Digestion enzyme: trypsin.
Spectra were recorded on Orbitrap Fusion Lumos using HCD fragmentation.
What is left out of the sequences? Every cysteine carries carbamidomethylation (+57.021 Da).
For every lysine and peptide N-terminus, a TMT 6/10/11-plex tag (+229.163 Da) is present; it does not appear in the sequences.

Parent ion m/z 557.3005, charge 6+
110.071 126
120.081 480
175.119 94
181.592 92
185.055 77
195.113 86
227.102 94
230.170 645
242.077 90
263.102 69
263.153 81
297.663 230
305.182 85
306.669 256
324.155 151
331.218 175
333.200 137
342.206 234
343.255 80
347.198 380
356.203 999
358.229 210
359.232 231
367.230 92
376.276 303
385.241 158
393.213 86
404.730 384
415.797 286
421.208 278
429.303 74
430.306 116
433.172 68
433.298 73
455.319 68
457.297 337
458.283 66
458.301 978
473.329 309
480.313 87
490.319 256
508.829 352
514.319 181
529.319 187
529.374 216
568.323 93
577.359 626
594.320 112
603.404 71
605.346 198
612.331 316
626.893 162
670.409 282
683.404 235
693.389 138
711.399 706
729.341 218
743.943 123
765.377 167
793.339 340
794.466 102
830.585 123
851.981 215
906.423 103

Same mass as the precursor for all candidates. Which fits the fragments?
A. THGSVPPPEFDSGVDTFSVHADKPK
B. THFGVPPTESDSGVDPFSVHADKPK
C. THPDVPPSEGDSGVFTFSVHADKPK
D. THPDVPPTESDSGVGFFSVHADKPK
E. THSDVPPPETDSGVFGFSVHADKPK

THGSVPPPEFDSGVDTFSVHADKPK, listed as A. Number of matched b and y ions: 20 for A, 11 for B, 12 for C, 11 for D and 11 for E.

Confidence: very high, 99%
Ion assignments: immonium H 110.071, immonium F 120.081, int(PP) 195.113, int(PE) 227.102, intact tag 230.170, int(FD) 263.102, b3++ 263.153, b4-H2O++ 297.663, b4++ 306.669, int(PPE) 324.155, b1+ 331.218, b5-H2O++ 347.198, b5++ 356.203, y1+ 376.276, y6+++ 385.241, b6++ 404.730, y3++ 415.797, int(PPPE) 421.208, y2-H2O+ 455.319, y2+ 473.329, y5++ 508.829, y11+++ 568.323, y6++ 577.359, b4-H2O+ 594.320, b4+ 612.331, y7++ 626.893, y8++ 670.409, a5+ 683.404, b5-H2O+ 693.389, b5+ 711.399, y9++ 743.943, y10++ 794.466, y3+ 830.585, y11++ 851.981